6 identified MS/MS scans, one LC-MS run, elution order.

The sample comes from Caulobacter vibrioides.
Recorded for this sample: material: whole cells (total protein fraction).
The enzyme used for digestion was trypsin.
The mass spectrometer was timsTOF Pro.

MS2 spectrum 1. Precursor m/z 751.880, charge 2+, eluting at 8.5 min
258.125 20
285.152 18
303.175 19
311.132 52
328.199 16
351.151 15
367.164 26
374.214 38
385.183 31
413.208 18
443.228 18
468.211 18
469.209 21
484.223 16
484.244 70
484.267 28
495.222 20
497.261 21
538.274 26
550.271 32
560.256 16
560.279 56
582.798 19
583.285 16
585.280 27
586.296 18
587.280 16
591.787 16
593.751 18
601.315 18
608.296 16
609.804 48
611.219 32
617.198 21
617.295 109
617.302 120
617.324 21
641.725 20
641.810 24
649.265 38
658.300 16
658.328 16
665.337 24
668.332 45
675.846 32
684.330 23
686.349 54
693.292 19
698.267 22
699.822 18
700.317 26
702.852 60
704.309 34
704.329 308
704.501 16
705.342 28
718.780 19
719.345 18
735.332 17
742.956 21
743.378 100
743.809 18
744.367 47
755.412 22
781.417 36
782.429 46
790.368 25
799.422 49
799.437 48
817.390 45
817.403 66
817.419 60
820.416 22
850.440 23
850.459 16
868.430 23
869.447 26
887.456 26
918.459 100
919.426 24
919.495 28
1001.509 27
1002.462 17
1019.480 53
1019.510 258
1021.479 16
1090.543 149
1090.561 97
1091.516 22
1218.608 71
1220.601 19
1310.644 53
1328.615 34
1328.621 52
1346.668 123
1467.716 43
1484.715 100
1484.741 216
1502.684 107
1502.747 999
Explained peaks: y2 (303.175); y3 (374.214); y5 (560.279); y6 (617.302); y7 (704.329); y8 (817.419); y9 (918.459); y10 (1019.510); y11 (1090.543); y12 (1218.608); y12^2 (609.804); y13 (1346.668); b3 (285.152); b4 (413.208); b5 (484.244); b7 (686.349); b8 (799.437); b14 (1328.621); y10-H2O (1001.509); b7-H2O (668.332); b8-H2O (781.417); b9-NH3 (869.447); b14-H2O (1310.644); parent-NH3^2 (743.378); parent (1502.747); int GQQA (385.183)
Ranked matches: {"VGQQATTLSGGEAQR": "99%"}
Modifications: none; Chemical formula: C60H103N21O24; Monoisotopic mass: 1501.7485 Da; Matched intensity: 55%; Protein's organism: Caulobacter vibrioides; Observed mass: 1501.745 Da

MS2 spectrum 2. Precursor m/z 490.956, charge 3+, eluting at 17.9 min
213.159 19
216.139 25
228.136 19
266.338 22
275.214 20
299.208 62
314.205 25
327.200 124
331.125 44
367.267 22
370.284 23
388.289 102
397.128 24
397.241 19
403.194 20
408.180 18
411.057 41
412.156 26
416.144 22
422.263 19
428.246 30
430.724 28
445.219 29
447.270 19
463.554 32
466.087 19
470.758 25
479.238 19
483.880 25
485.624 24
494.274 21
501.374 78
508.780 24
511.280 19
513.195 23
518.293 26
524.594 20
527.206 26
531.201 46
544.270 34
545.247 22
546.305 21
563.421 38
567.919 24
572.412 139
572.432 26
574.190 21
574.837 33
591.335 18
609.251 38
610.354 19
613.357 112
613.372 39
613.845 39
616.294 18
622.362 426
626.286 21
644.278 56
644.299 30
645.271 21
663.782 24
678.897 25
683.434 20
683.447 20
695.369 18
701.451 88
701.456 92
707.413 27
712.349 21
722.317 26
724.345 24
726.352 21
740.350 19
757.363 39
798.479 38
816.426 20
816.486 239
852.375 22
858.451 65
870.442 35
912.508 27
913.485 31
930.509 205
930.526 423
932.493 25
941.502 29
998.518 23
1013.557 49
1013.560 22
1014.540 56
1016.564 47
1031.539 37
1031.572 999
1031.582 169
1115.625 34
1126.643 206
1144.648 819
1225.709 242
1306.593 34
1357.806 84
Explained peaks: y3 (388.289); y4 (501.374); y5 (572.412); y6 (701.456); y7 (816.486); y8 (930.526); y9 (1031.572); y10 (1144.648); y11^2 (622.362); y12^2 (678.897); y13^2 (707.413); b3 (228.136); b4 (327.200); y6-H2O (683.447); y7-H2O (798.479); y8-H2O (912.508); y8-NH3 (913.485); y9-H2O (1013.560); y9-NH3 (1014.540); y10-H2O (1126.643); y11-H2O (1225.709); y11-H2O^2 (613.357); y11-NH3^2 (613.845); a4 (299.208); int LV (213.159); int VLT (314.205); int TND (331.125); int VLTN (428.246)
Ranked matches: {"GGLVLTNDEAIIKK": "99%"}
Modifications: none; Chemical formula: C65H115N17O21; Monoisotopic mass: 1469.8453 Da; Matched intensity: 65%; Protein's organism: Caulobacter vibrioides; Observed mass: 1469.846 Da

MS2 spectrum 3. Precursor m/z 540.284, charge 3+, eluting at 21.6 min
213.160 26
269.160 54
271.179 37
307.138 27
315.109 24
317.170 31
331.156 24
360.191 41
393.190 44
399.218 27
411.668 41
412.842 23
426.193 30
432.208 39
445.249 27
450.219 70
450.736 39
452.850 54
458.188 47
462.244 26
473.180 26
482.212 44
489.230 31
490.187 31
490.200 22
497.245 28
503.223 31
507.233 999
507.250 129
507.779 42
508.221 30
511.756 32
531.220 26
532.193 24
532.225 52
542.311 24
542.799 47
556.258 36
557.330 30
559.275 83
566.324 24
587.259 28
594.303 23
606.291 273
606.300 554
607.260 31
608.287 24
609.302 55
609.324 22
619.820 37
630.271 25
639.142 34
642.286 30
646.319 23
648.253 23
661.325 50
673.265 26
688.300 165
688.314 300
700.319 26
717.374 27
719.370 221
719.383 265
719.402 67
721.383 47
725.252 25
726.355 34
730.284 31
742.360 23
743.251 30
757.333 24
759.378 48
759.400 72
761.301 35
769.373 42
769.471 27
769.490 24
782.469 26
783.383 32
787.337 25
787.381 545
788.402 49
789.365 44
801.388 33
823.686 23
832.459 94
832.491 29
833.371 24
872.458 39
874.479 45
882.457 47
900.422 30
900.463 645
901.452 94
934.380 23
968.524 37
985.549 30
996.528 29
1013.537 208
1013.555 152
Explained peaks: y3 (393.190); y5 (507.233); y6 (606.300); y7 (719.383); y7^2 (360.191); y8 (832.459); b3 (331.156); b5 (559.275); b6 (688.314); b7 (787.381); b8 (900.463); b8^2 (450.736); b9 (1013.555); y5-NH3 (490.200); b7-H2O (769.373); b8-H2O (882.457); b9-NH3 (996.528); a9 (985.549); int VI (213.160)
Ranked matches: {"KSDIDEVILVGGMSR": "99%"}
Modifications: none; Chemical formula: C68H119N19O24S; Monoisotopic mass: 1617.8396 Da; Matched intensity: 52%; Protein's organism: Caulobacter vibrioides; Observed mass: 1617.830 Da

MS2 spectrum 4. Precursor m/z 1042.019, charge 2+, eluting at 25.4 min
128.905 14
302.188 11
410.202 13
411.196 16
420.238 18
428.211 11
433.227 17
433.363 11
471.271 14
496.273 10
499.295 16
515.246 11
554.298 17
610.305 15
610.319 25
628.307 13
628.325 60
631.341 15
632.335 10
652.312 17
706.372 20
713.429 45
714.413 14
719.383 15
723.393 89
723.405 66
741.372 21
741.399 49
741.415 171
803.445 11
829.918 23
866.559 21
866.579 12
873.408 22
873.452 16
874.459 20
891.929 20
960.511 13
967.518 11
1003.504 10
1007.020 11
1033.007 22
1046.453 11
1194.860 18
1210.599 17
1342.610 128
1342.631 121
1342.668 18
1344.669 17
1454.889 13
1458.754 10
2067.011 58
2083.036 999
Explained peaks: y6 (632.335); y7 (719.383); y9 (873.452); y13 (1342.631); b5 (428.211); b7 (628.325); b8 (741.415); b10 (967.518); b12 (1210.599); b5-H2O (410.202); b7-H2O (610.319); b8-H2O (723.405); parent-H2O^2 (1033.007); parent (2083.036)
Ranked matches: {"AGLGELSLPENEPGSSIMPGK": "90%"}
Modifications: none; Chemical formula: C89H147N23O32S; Monoisotopic mass: 2082.0303 Da; Matched intensity: 64%; Protein's organism: Caulobacter vibrioides; Observed mass: 2082.023 Da

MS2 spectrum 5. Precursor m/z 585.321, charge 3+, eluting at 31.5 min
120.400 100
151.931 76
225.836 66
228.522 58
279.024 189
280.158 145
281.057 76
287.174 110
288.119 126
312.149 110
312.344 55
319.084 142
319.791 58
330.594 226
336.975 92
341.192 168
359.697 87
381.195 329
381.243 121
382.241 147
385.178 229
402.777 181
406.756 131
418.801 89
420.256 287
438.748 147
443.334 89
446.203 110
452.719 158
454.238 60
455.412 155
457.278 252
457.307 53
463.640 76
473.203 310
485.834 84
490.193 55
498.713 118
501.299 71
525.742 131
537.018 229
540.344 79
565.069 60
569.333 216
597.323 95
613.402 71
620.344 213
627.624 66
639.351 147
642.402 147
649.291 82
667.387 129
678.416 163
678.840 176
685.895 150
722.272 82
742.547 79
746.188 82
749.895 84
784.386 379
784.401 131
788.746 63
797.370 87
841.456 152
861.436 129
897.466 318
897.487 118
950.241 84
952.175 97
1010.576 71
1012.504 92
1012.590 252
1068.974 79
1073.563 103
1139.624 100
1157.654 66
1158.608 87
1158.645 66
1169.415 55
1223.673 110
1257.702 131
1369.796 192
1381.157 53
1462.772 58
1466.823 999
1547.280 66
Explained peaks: y3 (341.192); y7 (784.401); y8 (897.487); y9 (1010.576); y10 (1157.654); y12 (1369.796); y13 (1466.823); b3 (288.119); b4 (385.178); b6 (597.323); y10-H2O (1139.624); y11-NH3^2 (620.344); a6 (569.333)
Ranked matches: {"SEAPLVFILESLNHGK": "90%"}
Modifications: none; Chemical formula: C80H128N20O24; Monoisotopic mass: 1752.9410 Da; Matched intensity: 23%; Observed mass: 1752.941 Da

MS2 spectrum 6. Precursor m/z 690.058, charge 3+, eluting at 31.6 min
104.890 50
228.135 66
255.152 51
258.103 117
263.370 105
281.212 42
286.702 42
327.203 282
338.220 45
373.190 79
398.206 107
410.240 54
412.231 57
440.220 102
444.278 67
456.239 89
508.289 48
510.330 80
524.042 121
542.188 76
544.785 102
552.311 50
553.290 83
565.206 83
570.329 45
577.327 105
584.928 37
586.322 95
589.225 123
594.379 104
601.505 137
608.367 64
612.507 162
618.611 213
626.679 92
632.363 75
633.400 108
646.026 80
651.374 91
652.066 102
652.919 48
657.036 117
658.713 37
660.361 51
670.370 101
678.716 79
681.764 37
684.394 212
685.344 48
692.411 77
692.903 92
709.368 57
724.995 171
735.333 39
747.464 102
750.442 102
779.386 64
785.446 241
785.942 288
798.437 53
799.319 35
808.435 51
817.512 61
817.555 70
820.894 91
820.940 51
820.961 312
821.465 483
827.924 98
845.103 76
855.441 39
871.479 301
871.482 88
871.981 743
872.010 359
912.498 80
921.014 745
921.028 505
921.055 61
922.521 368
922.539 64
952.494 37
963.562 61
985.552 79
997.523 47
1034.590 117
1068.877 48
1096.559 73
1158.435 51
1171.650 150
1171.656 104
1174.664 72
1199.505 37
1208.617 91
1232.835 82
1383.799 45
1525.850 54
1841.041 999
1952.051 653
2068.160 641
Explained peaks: y9 (963.562); y10 (1034.590); y11 (1171.656); y13 (1383.799); y13^2 (692.411); y15^2 (785.446); y16^2 (820.961); y17^2 (871.482); y18 (1841.041); y18^2 (921.014); y19^3 (657.036); b2 (228.135); b3 (327.203); b6 (570.329); b7 (685.344); y18-NH3^2 (912.498); y19-NH3 (1952.051); b4-H2O (410.240); b6-H2O (552.311); b6-NH3 (553.290); b11-NH3^2 (544.785); parent-NH3^3 (684.394); parent (2068.160); y15^2 M+1 (785.942); y16^2 M+1 (821.465)
Ranked matches: {"VQVTAADVIHAFALPAFGLK": "90%"}
Modifications: none; Chemical formula: C98H154N24O25; Monoisotopic mass: 2067.1517 Da; Matched intensity: 44%; Protein's organism: Caulobacter vibrioides; Observed mass: 2067.152 Da